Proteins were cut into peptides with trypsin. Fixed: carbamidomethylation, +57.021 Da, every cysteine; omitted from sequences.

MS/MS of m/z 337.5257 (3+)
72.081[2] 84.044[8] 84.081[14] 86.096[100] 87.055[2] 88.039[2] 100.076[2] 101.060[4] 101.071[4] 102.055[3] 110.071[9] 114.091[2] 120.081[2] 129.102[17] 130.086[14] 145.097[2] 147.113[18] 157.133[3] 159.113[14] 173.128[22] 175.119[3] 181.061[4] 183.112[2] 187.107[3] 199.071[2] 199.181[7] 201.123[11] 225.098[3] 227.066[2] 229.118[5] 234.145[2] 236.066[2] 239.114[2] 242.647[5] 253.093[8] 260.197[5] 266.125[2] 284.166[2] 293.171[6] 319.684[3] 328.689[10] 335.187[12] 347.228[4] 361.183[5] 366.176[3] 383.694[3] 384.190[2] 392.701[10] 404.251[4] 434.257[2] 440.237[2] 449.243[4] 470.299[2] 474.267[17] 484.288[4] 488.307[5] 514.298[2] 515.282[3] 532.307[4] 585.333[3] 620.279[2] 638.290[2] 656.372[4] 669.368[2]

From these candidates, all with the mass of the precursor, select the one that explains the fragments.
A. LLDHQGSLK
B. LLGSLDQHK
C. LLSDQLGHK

It is A, LLDHQGSLK.

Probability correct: 0.99
Identified fragments: 147.113 -> y1; 260.197 -> y2; 347.228 -> y3; 404.251 -> y4; 532.307 -> y5; 669.368 -> y6; 335.187 -> y6++; 392.701 -> y7++; 449.243 -> y8++; 129.102 -> y1-H2O; 130.086 -> y1-NH3; 514.298 -> y5-H2O; 515.282 -> y5-NH3; 383.694 -> y7-H2O++; 384.190 -> y7-NH3++; 440.237 -> y8-H2O++; 199.181 -> a2; 173.128 -> int(SL-CO); 183.112 -> int(SL-H2O); 201.123 -> int(SL); 225.098 -> int(DH-CO); 229.118 -> int(LD); 253.093 -> int(DH); 266.125 -> int(HQ); 366.176 -> int(LDH); 84.044 -> imm. Q-NH3; 84.081 -> imm. K-NH3; 86.096 -> imm. L/I; 88.039 -> imm. D; 101.071 -> imm. Q; 110.071 -> imm. H